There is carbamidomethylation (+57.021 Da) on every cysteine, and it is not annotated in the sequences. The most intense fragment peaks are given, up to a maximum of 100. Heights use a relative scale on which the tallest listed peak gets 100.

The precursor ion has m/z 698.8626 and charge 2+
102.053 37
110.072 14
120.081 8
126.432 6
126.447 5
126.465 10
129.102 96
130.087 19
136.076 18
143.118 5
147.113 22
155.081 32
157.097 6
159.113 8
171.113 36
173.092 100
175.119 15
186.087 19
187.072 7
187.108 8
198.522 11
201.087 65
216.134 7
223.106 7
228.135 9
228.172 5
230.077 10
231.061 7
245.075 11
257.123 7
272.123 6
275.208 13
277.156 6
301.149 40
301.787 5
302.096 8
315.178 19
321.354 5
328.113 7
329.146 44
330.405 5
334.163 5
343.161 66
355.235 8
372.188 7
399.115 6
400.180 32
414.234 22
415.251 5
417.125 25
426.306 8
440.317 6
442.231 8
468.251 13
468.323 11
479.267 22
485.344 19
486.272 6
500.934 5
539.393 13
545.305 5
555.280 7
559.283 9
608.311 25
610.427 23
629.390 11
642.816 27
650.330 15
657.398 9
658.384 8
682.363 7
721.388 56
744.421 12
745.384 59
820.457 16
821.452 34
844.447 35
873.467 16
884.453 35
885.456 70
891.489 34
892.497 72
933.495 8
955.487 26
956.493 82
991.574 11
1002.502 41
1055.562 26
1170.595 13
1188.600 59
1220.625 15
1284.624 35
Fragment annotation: y1 +K (147.113) | y2 +K (275.208) | y4 +GM[Oxidation] (479.267) | y5 +E (608.311) | y6 +L (721.388) | y7 +Y (884.453) | y8 +A (955.487) | b2 +IG (171.113) | b3 +G (228.135) | b4 +D (343.161) | b5 +V (442.231) | y1-H2O (129.102) | y1-NH3 (130.087) | y6-CH4SO (657.398) | y7-CH4SO (820.457) | y8-CH4SO (891.489) | a2 (143.118) | a5 (414.234) | imm(Y) (136.076)
Suggested sequence: IGGDVAYLEGM[Oxidation]KK
Chance of being right: 99%
Modified residues: oxidation on M11; Theoretical neutral mass: 1395.7068 Da; Matched intensity: 27%; Backbone bonds with an ion: 10 of 12; Source protein: Phosphoribosylaminoimidazole carboxylase (SMACR_02914, A0A8S9A0F3); Residues: 617-629; Precursor neutral mass: 1395.711 Da; Order taken from the database: I1-G2, G10-M11

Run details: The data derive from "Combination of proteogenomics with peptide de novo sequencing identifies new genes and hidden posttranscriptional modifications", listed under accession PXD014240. Sample species: Sordaria macrospora. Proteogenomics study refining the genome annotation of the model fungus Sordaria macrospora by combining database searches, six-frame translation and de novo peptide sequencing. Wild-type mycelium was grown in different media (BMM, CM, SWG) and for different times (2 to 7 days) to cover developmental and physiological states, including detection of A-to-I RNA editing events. Conditions of this sample: strain: R19027 (wild type); genotype: wild type; genome: PRJNA391581; material: mycelium; time: 7 days; medium: BMM liquid medium; method: trypsin digestion, pH 8. Enzyme: trypsin.